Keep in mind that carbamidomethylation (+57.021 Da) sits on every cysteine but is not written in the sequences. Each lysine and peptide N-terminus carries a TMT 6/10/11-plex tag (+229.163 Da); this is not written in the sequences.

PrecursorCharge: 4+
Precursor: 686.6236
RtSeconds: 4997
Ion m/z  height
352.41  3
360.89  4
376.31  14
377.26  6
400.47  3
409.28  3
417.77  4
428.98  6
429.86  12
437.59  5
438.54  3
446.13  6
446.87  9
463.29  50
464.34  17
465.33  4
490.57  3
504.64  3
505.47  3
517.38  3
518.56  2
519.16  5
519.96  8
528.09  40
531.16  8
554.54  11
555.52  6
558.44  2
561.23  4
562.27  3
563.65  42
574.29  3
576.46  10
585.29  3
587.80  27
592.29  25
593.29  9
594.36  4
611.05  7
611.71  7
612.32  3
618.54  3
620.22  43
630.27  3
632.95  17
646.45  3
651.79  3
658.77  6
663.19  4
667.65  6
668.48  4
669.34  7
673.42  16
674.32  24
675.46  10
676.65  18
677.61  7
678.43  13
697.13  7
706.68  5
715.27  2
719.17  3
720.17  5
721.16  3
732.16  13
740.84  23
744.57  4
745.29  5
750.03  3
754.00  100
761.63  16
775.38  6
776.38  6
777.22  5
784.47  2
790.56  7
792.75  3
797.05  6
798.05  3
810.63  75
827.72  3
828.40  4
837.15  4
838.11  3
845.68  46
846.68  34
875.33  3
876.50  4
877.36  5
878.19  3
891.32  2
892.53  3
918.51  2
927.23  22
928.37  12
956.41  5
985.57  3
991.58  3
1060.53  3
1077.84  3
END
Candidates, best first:
#1 FLAITTDCLQLLAYGNQESK [about even]
#2 FLAITTDCLQILAYGNQESK [about even]
These differ only by I and L, which have the same mass.
Observed mass: 2742.465 Da
Annotation (best match):
m/z 376.31: y1
m/z 463.29: y2
m/z 592.29: y3
m/z 528.09: y7++
m/z 563.65: y8++
m/z 620.22: y9++
m/z 676.65: y10++
m/z 740.84: y11++
m/z 674.32: b4
m/z 775.38: b5
m/z 876.50: b6
m/z 991.58: b7
m/z 576.46: b8++
m/z 632.95: b9++
m/z 845.68: b13++
m/z 927.23: b14++
m/z 464.34: y2 iso1
m/z 593.29: y3 iso1
m/z 675.46: b4 iso1

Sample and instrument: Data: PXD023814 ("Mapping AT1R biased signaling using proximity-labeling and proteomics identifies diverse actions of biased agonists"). The sample analysed here came from Homo sapiens. The sample: material: cells (streptavidin-enriched proximity-labeled proteins); genotype: doxycycline-inducible AT1R-APEX overexpression; extract: biotin-streptavidin enrichment; method: TMT multiplexed labeling, Orbitrap. Cleaved with trypsin. Fragmentation method: CID. Fragment m/z values are accurate only to about 0.5.